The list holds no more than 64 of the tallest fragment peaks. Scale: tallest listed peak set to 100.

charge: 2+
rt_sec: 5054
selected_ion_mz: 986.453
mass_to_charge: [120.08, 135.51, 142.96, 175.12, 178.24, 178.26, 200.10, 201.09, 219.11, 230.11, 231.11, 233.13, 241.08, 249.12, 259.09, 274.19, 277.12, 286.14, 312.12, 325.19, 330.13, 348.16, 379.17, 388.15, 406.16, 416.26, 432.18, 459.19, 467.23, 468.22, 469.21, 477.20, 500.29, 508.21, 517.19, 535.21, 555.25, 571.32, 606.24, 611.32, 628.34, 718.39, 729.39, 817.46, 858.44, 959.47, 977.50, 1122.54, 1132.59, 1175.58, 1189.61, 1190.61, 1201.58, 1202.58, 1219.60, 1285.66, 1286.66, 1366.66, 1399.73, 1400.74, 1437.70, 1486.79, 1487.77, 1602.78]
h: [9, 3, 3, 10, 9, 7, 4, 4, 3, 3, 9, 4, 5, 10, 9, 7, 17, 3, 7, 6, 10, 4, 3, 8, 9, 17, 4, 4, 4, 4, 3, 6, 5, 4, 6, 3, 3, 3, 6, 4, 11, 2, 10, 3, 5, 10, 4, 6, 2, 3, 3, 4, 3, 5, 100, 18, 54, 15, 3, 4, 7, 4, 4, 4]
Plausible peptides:
1) EFEEAFPYTETPDQLR (confidence 99%)
Elemental formula: C89H126N20O31
Calculated mass: 1970.8898 Da
Matched intensity: 56%
Bonds covered: 11 of 15
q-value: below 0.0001
Labelled peaks: imm(F) (120.08), y1 (175.12), EA internal (201.09), AF internal (219.11), a2 (249.12), b2 (277.12), EEA-H2O internal (312.12), EEA internal (330.13), EAF internal (348.16), b3-H2O (388.15), b3 (406.16), y3 (416.26), FEEA internal (477.20), b4-H2O (517.19), b4 (535.21), b5 (606.24), y5-NH3 (611.32), y5 (628.34), y6 (729.39), y7 (858.44), y9 (1122.54), y10-H2O (1201.58), y10-NH3 (1202.58), y10 (1219.60), y11 (1366.66), y12 (1437.70)
Likely co-fragmented peptide: QAGLDSLPGGGAEVFAPEVR/2 at m/z 985.50, with b2 (200.10), y2 (274.19), y4 (500.29), y5 (571.32), y6 (718.39), y7 (817.46), y13 (1285.66)

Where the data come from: The sample was obtained from Moorella thermoacetica ATCC 39073. Recorded for this sample: strain: ATCC 39073. The sample was digested using trypsin. Note that the data were acquired on Orbitrap Fusion Lumos with HCD fragmentation.